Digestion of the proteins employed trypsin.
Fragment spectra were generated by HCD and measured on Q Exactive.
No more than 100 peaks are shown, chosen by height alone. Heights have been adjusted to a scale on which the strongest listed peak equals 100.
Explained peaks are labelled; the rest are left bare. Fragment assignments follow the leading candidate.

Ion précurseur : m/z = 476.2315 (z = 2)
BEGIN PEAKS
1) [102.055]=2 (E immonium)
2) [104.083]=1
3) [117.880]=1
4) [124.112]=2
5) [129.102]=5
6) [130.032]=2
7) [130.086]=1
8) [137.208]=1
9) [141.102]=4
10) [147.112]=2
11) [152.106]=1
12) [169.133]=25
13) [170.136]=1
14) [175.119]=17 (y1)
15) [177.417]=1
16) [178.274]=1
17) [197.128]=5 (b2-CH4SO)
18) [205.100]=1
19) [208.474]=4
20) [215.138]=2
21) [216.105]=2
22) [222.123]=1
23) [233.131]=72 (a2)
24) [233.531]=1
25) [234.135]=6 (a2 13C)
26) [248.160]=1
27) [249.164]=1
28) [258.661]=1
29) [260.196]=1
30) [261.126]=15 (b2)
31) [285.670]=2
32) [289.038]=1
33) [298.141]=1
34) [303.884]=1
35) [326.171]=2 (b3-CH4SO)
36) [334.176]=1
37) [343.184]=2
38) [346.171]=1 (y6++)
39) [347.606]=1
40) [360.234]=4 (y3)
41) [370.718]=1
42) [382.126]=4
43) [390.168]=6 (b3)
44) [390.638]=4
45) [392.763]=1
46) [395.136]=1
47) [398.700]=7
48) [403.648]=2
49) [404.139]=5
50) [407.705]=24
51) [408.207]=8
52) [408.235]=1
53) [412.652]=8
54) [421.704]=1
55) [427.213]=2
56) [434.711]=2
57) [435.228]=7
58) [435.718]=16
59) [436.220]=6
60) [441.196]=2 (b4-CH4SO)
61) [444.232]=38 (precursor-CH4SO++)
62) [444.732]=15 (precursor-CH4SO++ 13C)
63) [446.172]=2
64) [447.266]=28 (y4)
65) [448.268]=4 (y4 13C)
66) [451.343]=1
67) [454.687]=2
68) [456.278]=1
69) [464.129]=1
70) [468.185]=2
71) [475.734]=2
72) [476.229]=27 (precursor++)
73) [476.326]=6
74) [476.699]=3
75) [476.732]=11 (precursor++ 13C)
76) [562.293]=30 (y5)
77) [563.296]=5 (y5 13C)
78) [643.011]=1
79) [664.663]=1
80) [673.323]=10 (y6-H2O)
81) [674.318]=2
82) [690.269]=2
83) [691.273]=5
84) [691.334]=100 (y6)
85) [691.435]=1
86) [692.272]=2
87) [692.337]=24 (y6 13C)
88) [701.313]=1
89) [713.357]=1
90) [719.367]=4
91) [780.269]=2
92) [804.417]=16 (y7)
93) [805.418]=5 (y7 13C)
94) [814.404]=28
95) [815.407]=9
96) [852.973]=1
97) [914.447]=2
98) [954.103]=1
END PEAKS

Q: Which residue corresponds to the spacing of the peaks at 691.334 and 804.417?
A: Difference 113.083, in line with leucine or isoleucine (L/I) (residue mass 113.084).

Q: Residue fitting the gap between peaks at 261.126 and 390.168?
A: Peak-to-peak difference 129.042; matches glutamate (E), residue mass 129.043.

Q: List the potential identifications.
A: M[Oxidation]IEDSGKR - confident, 99%

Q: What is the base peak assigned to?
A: The signal at m/z 691.334 corresponds to y6, namely the last 6 residues (EDSGKR), charge 1+.

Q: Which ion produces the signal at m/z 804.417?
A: The ion y7 gives the peak at m/z 804.417; it corresponds to the last 7 residues (IEDSGKR), charge 1+.

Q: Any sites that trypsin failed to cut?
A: 1 (after K7).

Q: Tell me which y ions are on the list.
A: y1, y3, y4, y5, y6 and y7.